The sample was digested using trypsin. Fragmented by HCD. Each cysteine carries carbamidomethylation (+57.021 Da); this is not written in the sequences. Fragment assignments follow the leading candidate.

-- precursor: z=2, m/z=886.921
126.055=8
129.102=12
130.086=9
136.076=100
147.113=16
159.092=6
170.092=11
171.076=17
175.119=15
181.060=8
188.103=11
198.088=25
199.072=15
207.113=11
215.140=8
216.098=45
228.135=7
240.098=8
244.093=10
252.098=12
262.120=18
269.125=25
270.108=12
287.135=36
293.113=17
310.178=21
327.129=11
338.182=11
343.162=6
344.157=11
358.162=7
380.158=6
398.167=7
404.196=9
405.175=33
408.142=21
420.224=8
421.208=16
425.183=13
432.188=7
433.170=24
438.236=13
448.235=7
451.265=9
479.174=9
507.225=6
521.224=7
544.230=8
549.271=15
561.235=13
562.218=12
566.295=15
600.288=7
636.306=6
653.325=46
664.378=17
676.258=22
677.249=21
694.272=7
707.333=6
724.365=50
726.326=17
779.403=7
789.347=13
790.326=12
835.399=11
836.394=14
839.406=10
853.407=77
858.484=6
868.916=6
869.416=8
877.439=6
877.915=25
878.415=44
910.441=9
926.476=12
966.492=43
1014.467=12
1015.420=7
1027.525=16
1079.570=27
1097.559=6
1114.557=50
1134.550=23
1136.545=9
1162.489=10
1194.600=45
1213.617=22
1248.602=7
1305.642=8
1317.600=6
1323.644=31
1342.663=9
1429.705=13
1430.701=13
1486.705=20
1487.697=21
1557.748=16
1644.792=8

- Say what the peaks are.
  129.102 is y1-18; 130.086 is y1-17; 136.076 is imm Y; 147.113 is y1; 188.103 is a2; 198.088 is b2-18; 199.072 is b2-17; 216.098 is b2; 269.125 is b3-18; 270.108 is b3-17; 287.135 is b3; 293.113 is internal-YE; 310.178 is y2; 344.157 is internal-SQQ; 358.162 is internal-EDL; 408.142 is internal-YED; 420.224 is y3-18; 421.208 is y3-17; 432.188 is b4-18; 433.170 is b4-17; 438.236 is y3; 521.224 is internal-YEDL; 549.271 is y4-17; 561.235 is b5-18; 562.218 is b5-17; 566.295 is y4; 636.306 is y5-17; 653.325 is y5; 676.258 is b6-18; 677.249 is b6-17; 694.272 is b6; 707.333 is y6-17; 724.365 is y6; 789.347 is b7-18; 790.326 is b7-17; 835.399 is y7-18; 853.407 is y7; 877.915 is precursor-18^2; 878.415 is precursor-17^2; 966.492 is y8; 1079.570 is y9; 1194.600 is y10; 1305.642 is y11-18; 1317.600 is b12-18; 1323.644 is y11; 1486.705 is y12; 1487.697 is y12 M+1; 1557.748 is y13; 1644.792 is y14

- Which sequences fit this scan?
  QSAYEDLIEASQQYK
Probability: 99%

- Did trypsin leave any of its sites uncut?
  There are none.

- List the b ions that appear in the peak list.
  b2, b3 and b6.

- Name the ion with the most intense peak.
  m/z 136.076, ion imm Y, the immonium ion of tyrosine.